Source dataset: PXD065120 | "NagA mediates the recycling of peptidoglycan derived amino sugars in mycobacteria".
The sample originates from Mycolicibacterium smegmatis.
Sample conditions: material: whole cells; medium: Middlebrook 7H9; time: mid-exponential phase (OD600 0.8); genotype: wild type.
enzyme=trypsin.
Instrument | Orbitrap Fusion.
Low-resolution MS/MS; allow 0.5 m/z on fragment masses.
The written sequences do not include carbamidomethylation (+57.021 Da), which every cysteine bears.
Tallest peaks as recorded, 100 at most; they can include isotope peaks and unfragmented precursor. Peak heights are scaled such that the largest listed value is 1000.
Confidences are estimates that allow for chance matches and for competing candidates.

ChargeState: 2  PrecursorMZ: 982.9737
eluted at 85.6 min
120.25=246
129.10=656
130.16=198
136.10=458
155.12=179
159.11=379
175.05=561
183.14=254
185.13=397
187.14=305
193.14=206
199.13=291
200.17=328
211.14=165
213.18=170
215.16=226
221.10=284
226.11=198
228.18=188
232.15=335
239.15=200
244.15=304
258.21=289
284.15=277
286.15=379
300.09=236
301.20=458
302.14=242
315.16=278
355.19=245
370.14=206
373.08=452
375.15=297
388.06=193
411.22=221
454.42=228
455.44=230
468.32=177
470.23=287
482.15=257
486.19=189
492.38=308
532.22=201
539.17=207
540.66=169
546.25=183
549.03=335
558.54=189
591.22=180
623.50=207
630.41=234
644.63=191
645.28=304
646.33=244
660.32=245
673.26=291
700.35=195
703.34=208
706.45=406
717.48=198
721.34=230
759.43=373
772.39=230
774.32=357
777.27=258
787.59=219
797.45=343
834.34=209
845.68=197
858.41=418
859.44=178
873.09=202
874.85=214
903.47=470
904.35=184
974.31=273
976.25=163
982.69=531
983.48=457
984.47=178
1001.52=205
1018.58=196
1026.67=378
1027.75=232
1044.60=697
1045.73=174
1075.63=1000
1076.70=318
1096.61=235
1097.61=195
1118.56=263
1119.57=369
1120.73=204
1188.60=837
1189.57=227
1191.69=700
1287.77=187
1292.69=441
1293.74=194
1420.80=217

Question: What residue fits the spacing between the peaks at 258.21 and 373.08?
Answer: gap=114.87; residue=aspartate (D); residue mass=115.03

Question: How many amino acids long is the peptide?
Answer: The peptide has 16 residues.

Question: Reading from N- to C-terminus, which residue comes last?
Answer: Arginine, symbol R.

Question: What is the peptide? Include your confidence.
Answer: AWDYHTFWVNSAALQR
Chance of being right: 99%

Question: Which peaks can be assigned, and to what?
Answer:
ion	m/z
imm. Y	136.10
imm. W	159.11
y1	175.05
b2	258.21
b3-H2O	355.19
b3	373.08
y4-NH3	470.23
y6	645.28
b5	673.26
y7	759.43
b6	774.32
y8	858.41
y8 isotope	859.44
b7-H2O	903.47
b7-H2O isotope	904.35
y9	1044.60
y9 isotope	1045.73
y10	1191.69
y11	1292.69
y11 isotope	1293.74

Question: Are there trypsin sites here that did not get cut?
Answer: No.